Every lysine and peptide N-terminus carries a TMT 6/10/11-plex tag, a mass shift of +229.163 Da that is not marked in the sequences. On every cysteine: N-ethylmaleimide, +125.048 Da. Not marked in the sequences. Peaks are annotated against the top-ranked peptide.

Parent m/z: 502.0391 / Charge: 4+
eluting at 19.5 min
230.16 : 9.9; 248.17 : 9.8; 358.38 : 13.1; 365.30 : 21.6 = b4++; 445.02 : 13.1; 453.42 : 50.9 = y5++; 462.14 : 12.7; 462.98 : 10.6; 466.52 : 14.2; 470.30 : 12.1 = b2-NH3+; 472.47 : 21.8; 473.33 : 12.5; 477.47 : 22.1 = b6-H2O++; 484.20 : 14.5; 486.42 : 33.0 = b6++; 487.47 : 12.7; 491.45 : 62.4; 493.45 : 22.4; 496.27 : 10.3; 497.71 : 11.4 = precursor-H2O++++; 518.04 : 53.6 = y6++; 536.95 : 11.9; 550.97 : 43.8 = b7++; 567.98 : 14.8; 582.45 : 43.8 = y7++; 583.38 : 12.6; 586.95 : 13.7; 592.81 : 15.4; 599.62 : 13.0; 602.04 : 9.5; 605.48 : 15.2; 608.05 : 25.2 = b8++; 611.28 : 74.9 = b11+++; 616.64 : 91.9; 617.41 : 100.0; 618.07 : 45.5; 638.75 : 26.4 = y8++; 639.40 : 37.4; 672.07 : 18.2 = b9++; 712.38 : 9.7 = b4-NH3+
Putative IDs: {"TRLELEENQMKR": 0.99}
Modifications: only the fixed ones
Chemical formula: C79[13C]8H151N23[15N]2O26S
Matched intensity: 42%
Cleavages seen: 7 of 11
From protein: ATP-binding cassette sub-family F member 2 (Abcf2, Q99LE6)
Position in protein: 321-332
Protein's organism: Mus musculus
Precursor neutral mass: 2004.127 Da

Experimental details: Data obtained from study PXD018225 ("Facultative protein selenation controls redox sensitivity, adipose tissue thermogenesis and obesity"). Species sampled: Mus musculus. enzyme=trypsin. Tandem mass spectra were obtained on LTQ Orbitrap Velos by means of CID fragmentation. Low-resolution MS/MS; allow 0.5 m/z on fragment masses.